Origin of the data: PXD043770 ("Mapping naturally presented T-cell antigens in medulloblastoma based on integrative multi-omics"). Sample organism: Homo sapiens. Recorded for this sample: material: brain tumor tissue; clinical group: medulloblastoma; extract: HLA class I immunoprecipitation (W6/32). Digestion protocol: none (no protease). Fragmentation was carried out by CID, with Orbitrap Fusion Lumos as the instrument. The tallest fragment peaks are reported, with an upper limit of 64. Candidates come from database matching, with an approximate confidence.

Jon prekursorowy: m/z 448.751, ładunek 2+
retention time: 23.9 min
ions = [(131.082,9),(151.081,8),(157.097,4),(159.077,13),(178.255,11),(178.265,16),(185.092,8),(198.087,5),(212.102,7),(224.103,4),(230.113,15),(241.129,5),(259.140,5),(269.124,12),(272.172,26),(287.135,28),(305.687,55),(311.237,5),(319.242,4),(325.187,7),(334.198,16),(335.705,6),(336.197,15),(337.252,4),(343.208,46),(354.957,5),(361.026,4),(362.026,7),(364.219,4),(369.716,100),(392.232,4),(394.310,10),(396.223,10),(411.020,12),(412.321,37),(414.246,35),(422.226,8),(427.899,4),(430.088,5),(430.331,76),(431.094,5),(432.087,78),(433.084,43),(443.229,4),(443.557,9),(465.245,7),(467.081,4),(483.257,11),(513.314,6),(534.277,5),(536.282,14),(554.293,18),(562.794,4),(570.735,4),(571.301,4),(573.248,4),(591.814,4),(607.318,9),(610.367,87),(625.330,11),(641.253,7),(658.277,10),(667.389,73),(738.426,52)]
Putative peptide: SAAGPVAAPR (very high)
Modified residues: none
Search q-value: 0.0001
Neutral mass: 895.487 Da
Ions assigned: 369.716 [y_8^2+], 610.367 [y_6], 667.389 [y_7], 305.687 [y_6^2+], 738.426 [y_8], 343.208 [y_3], 414.246 [y_4], 287.135 [b_4], 272.172 [y_2], 554.293 [b_7], 334.198 [y_7^2+], 230.113 [b_3], 536.282 [b_7-H2O], 159.077 [b_2], 269.124 [b_4-H2O], 483.257 [b_6], 625.330 [b_8], 607.318 [b_8-H2O], 131.082 [a_2], 212.102 [b_3-H2O], 325.187 [int(AGPV)], 465.245 [b_6-H2O], 513.314 [y_5], 259.140 [a_4]